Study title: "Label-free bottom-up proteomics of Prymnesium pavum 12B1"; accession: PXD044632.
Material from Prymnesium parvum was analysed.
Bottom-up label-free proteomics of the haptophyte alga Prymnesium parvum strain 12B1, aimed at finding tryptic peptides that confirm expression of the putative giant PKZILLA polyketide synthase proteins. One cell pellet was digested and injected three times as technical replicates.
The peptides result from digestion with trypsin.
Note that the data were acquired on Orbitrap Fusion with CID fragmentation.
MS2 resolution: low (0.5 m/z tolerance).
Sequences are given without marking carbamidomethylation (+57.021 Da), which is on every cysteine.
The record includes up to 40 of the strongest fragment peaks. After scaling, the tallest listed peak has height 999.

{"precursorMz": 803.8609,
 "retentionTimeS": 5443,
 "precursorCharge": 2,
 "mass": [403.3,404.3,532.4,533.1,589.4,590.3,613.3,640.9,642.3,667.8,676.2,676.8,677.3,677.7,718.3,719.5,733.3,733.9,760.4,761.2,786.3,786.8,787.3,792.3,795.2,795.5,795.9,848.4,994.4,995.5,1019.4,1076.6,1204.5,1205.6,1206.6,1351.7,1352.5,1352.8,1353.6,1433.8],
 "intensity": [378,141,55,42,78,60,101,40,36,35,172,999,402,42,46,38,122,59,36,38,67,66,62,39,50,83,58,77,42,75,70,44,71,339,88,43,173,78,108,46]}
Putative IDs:
#1 AALPEMFEEGEPMR: 0.99
Mods: none
Error: -5.9 ppm
Backbone bonds with an ion: 7 of 13
Source protein: Nicotinamide phosphoribosyltransferase (AB1Y20_014084, A0AB34IIR9)
Residues: 708-721
Species: Prymnesium parvum
Annotated peaks:
403.3,y3 +PMR
532.4,y4 +E
589.4,y5 +G
718.3,y6 +E
994.4,y8 +FE
1351.7,y11 +PEM
676.2,y11++
613.3,b6
760.4,b7 +F
1204.5,b11
404.3,y3 M+1